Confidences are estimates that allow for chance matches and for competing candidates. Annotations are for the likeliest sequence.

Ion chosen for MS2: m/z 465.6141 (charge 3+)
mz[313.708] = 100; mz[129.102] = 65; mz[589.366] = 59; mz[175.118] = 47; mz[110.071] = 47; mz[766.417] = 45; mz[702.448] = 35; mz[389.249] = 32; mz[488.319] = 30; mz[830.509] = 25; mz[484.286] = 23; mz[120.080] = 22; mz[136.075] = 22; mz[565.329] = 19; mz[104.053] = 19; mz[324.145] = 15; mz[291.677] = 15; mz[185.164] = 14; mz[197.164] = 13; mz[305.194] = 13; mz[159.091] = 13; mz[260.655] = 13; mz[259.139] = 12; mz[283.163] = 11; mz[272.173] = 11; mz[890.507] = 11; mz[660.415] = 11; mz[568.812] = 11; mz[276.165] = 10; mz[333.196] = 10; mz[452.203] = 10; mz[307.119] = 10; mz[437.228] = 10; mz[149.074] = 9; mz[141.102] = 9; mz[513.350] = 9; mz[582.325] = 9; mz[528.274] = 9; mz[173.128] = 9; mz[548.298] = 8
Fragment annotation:
  175.118 y1
  276.165 y2
  389.249 y3
  488.319 y4
  589.366 y5
  702.448 y6
  830.509 y7
  484.286 y8^2+
  565.329 b4
  283.163 b4^2+
  259.139 y2-NH3
  568.812 y9-NH3^2+
  548.298 b4-NH3
  324.145 int(WH)
  437.228 int(LWH)
  452.203 int(WHQ)
  110.071 imm(H)
  159.091 imm(W)
Best candidate: KLWHQLTVLTR
Assignment confidence: 0.99
Modified residues: none | Formula: C65H107N19O15 | Calculated mass: 1393.8194 Da | Bond coverage: 8 of 10 | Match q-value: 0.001 | Observed mass: 1393.820 Da

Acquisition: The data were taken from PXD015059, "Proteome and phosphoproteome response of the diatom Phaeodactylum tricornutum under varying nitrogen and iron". The sample: organism: Phaeodactylum tricornutum; material: cells. The protease here was trypsin. Measurements were performed with LTQ Orbitrap Velos as the instrument.